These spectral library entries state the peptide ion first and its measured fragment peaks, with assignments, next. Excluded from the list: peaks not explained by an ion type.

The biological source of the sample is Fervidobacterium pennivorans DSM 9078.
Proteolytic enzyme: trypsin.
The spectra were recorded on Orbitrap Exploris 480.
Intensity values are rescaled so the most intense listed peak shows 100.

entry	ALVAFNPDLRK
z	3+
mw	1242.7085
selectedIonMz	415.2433
|mass/charge|Height|annotation|
|-----|-----|-----|
|120.081|100|imm F|
|129.102|28|y1-H2O|
|157.133|28|a2|
|147.113|20|y1|
|628.377|14|y5|
|185.128|10|b2|
|742.415|7|y6|
|314.693|6|y5²⁺|
|889.492|6|y7|
|130.086|5|y1-NH3|
How sure: confident, 99%

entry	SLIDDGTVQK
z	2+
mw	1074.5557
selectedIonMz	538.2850
|mass/charge|Height|annotation|
|-----|-----|-----|
|173.128|100|a2|
|762.362|41|y7|
|201.123|38|b2|
|875.445|31|y8|
|647.336|15|y6|
|275.171|12|y2|
|129.102|11|y1-H2O|
|532.308|10|y5|
|258.144|9|y2-NH3|
|374.239|7|y3|
|257.161|6|y2-H2O|
|147.113|6|y1|
|389.130|4|internal-DDGT|
|130.086|4|y1-NH3|
|229.118|3|internal-ID|
|745.341|3|y7-NH3|
|857.437|2|y8-H2O|
|744.352|2|y7-H2O|
|858.421|2|y8-NH3|
|228.134|2|internal-VQ|
|583.268|2|b6-H2O|
|183.113|2|b2-H2O|
|475.288|1|y4|
How sure: confident, 99%

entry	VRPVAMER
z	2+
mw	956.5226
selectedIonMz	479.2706
|mass/charge|Height|annotation|
|-----|-----|-----|
|702.362|100|y6|
|239.151|79|b2-NH3|
|175.119|43|y1|
|256.178|29|b2|
|783.420|16|b7|
|755.427|11|a7|
|654.377|10|b6|
|351.687|10|y6²⁺|
|506.236|9|y4|
How sure: probable, 95%

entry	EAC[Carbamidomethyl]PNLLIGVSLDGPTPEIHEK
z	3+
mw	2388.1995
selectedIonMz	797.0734
|mass/charge|Height|annotation|
|-----|-----|-----|
|133.043|100|imm C(cam)|
|1007.514|58|y9|
|752.392|52|y6|
|1122.541|39|y10|
|325.187|39|internal-PNL|
|212.103|31|internal-PN|
|1478.742|31|y14|
|1322.656|30|y12|
|343.107|30|b3-H2O|
|438.271|27|internal-PNLL|
|950.490|24|y8|
|413.214|22|y3|
|129.102|21|y1-H2O|
|361.117|18|b3|
|667.283|17|b6-H2O|
|183.076|16|b2-H2O|
|173.092|15|a2|
|1591.826|14|y15|
|1235.623|12|y11|
|155.081|12|internal-GP|
|551.357|11|internal-PNLLI|
|147.113|10|y1|
|173.128|10|internal-SL-CO|
|1015.049|9|y19²⁺|
|201.087|9|b2|
|853.446|9|y7|
|526.298|9|y4|
|171.113|8|internal-IG|
|201.123|7|internal-SL|
|608.379|7|internal-PNLLIG|
|199.107|7|internal-PT|
How sure: confident, 99%

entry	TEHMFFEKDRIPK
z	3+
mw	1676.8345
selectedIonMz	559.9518
|mass/charge|Height|annotation|
|-----|-----|-----|
|129.102|100|y1-H2O|
|203.103|93|a2|
|120.081|81|imm F|
|244.165|65|y2|
|483.589|61|y11³⁺ isotope|
|724.378|57|y11²⁺|
|483.255|57|y11³⁺|
|269.107|49|internal-HM|
|628.376|47|y5|
|655.850|47|y10²⁺|
|368.156|43|b3|
|756.472|38|y6|
|1179.651|37|y9|
|885.516|29|y7|
|147.113|29|y1|
|590.330|27|y9²⁺|
|231.097|25|b2|
|1032.580|24|y8|
|513.353|20|y4|
|226.155|18|y2-H2O|
|661.307|17|b10²⁺|
|378.740|16|y6²⁺|
|499.197|16|b4|
|646.265|16|b5|
|267.108|14|internal-EH|
|130.086|13|y1-NH3|
How sure: confident, 99%